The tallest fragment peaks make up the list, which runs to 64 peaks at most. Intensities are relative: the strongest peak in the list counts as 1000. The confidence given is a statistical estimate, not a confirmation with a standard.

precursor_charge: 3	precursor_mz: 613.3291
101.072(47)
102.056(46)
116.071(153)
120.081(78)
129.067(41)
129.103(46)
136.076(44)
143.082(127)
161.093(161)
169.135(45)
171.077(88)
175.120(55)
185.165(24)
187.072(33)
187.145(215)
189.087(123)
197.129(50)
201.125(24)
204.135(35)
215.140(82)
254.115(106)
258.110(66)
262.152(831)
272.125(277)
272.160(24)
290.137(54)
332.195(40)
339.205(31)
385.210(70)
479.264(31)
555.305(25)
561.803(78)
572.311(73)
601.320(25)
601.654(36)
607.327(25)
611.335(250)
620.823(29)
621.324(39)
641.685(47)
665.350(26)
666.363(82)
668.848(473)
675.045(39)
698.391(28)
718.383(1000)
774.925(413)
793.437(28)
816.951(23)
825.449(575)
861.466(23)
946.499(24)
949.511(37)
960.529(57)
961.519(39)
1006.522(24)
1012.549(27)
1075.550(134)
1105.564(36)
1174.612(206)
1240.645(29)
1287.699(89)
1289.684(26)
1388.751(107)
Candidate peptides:
- STTIVDVYAREILDSR (prob. 0.99)
Elemental formula: C79H132N22O28 | Precursor mass error: +4.0 ppm | Bonds covered: 8 of 15 | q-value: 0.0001 | Protein: Enolase (eno, A0A1M6C4K1) | Position in protein: 2-17 | Order not fixed by the main ion series: S1-T2, Y8-D14
Annotated peaks:
  102.06 imm E
  136.08 imm Y
  161.09 a2
  171.08 b2-H2O
  175.12 y1
  187.15 internal TI-CO
  189.09 b2
  197.13 internal TI-H2O
  215.14 internal TI
  262.15 y2
  272.13 b3-H2O
  290.14 b3
  385.21 b4-H2O
  561.80 y9^2+
  607.33 parent-H2O^3+
  611.34 y10^2+
  668.85 y11^2+
  718.38 y12^2+
  774.93 y13^2+
  825.45 y14^2+
  1105.56 y9-NH3

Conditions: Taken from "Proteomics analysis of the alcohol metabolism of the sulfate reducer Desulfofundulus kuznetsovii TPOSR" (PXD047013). Sample source (organism): Desulfofundulus sp. TPOSR. Digestion of the proteins employed trypsin. Which instrument and fragmentation? Orbitrap Exploris 480 and HCD.